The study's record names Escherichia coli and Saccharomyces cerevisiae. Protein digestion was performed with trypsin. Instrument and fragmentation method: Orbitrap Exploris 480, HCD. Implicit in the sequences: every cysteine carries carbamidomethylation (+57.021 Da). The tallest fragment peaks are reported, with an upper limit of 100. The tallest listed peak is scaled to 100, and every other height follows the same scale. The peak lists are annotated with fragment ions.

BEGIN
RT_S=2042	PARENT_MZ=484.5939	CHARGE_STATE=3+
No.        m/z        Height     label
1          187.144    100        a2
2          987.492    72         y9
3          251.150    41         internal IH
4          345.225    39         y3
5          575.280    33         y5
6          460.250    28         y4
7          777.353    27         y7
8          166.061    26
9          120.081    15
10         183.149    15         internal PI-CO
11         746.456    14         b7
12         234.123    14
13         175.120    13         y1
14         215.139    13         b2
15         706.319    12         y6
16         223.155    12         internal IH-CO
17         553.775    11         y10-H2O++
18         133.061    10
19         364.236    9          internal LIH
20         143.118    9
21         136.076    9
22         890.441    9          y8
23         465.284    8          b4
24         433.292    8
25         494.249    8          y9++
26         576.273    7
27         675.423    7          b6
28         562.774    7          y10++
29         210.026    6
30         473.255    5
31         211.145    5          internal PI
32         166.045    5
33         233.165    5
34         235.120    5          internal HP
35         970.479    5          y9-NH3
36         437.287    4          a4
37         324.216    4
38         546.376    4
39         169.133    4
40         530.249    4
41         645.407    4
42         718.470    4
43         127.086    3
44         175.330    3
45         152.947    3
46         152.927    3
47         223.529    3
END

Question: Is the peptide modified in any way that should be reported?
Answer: No modifications to list.

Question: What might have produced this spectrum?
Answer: TLIHPIAMDDGLR 99%

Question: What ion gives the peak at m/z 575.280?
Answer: m/z: 575.280 | Ion: y5 | Description: the last 5 residues (DDGLR), charge 1+

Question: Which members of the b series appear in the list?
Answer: b2, b4, b6 and b7.

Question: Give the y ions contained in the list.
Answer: y1, y3, y4, y5, y6, y7, y8, y9 and y10.

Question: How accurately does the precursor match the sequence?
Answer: From the calculated m/z, 484.5940, an error of -0.3 ppm follows.